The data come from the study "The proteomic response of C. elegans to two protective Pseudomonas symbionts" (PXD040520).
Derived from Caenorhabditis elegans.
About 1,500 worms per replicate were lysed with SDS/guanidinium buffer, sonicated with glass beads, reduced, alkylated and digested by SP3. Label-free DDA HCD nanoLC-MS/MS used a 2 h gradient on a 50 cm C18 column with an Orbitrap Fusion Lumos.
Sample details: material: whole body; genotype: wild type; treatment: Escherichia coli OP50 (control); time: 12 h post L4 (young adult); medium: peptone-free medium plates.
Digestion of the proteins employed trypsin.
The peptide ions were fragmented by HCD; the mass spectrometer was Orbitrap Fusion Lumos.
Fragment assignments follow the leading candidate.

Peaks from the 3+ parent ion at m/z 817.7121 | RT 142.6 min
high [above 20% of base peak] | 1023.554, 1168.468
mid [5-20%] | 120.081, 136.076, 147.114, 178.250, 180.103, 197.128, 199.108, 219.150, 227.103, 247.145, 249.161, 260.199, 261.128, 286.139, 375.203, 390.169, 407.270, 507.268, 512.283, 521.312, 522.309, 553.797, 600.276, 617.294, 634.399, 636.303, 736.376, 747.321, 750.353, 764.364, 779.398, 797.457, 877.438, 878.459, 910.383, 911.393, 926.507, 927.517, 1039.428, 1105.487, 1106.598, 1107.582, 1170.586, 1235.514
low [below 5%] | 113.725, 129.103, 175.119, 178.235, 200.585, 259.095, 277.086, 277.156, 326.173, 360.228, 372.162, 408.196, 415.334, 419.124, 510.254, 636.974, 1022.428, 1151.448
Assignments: 147.114 y1; 260.199 y2; 407.270 y3; 521.312 y4; 634.399 y5; 797.457 y6; 926.507 y7; 1023.554 y8; 512.283 y8^2; 1170.586 y9; 247.145 b2; 360.228 b3; 507.268 b4; 636.303 b5; 750.353 b6; 910.383 b7; 1039.428 b8; 1168.468 b9; 129.103 y1-H2O; 1106.598 y9-CH4SO; 1151.448 b9-NH3; 219.150 a2; 199.108 internal PE-CO; 227.103 internal PE; 249.161 internal YL-CO; 259.095 internal EE; 261.128 internal IM(ox); 277.086 internal M(ox)E; 277.156 internal YL; 372.162 internal IM(ox)E-H2O; 375.203 internal LNF; 390.169 internal IM(ox)E; 408.196 internal FIM(ox); 419.124 internal C(cam)EE; 617.294 internal PEYLN; 764.364 internal PEYLNF; 120.081 F immonium; 136.076 Y immonium; 911.393 b7 isotope; 927.517 y7 isotope
Putative peptide: VFIM(ox)ENC(cam)EELM(ox)PEYLNFIK [0.99]
Elemental formula: C110H167N23O34S3
Theoretical neutral mass: 2450.1208 Da
Precursor mass error: -2.6 ppm
Matched intensity: 74%
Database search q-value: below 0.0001
Protein's organism: Caenorhabditis elegans
Precursor neutral mass: 2450.114 Da
Order taken from the database: V1-F2